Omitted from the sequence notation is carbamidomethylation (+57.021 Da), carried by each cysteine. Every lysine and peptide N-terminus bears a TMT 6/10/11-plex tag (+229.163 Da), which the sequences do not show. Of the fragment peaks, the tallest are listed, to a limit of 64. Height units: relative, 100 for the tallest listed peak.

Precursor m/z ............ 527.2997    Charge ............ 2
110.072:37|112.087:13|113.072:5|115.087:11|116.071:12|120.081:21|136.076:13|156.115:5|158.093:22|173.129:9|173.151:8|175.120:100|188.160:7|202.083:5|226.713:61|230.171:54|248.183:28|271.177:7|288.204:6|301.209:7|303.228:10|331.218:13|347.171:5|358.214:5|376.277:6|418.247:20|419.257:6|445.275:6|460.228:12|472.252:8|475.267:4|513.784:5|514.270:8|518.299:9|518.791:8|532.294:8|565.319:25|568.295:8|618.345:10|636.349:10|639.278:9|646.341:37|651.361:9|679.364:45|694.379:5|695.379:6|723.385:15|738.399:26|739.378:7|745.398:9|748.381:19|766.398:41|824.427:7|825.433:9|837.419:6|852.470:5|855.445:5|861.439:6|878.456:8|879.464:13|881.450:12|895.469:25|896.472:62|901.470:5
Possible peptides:
- TSFNSIR (good, 90%)
Molecular formula: C43[13C]4H77N12[15N]O14
Theoretical neutral mass: 1052.5817 Da
Precursor error: +2.9 ppm
Matched intensity: 50%
Backbone bonds with an ion: 6 of 6
Order not shown by the fragments: none
Interpreted peaks: 175.120 is y1, 288.204 is y2, 636.349 is y5, 723.385 is y6, 331.218 is b1, 418.247 is b2, 565.319 is b3, 679.364 is b4, 766.398 is b5, 158.093 is y1-NH3, 271.177 is y2-NH3, 358.214 is y3-NH3, 472.252 is y4-NH3, 618.345 is y5-H2O, 748.381 is b5-H2O, 303.228 is a1, 651.361 is a4, 738.399 is a5, 518.299 is precursor-H2O 2+, 518.791 is precursor-NH3 2+, 202.083 is NS internal, 112.087 is immonium R-NH3, 120.081 is immonium F, 230.171 is whole tag, 419.257 is b2 isotope

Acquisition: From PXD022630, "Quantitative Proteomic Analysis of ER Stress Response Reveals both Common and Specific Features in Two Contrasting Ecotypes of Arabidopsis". The sample was obtained from Arabidopsis thaliana. Conditions of this sample: material: whole seedlings. Cleaved with trypsin. Measured on Q Exactive (HCD).